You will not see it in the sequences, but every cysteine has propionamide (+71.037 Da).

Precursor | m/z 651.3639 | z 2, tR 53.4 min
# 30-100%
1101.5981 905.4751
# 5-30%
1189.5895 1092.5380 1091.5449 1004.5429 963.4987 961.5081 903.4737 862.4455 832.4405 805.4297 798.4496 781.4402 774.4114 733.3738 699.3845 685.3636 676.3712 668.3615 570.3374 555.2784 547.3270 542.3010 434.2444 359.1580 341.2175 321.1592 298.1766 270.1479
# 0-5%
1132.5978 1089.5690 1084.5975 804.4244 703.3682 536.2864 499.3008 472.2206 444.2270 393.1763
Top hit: SIPVTQELICK [99%]
Protein: Inositol 1,4,5-trisphosphate-gated calcium channel ITPR1 (ITPR1, Q14643)
Stretches of unproven order: S1-I2, C10-K11
Peak labels: 298.1766 is b3, 321.1592 is y2, 359.1580 is TQE internal, 434.2444 is y3, 542.3010 is y9-18^2+, 547.3270 is y4, 555.2784 is PVTQE internal, 668.3615 is PVTQEL internal, 676.3712 is y5, 804.4244 is y6, 905.4751 is y7, 1004.5429 is y8, 1101.5981 is y9

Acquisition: Sample organism: Homo sapiens. Experimental condition: material: cerebral cortex; clinical group: Alzheimer disease; extract: sarkosyl-insoluble fraction. The protease used was trypsin. For these measurements the instrument was timsTOF Pro.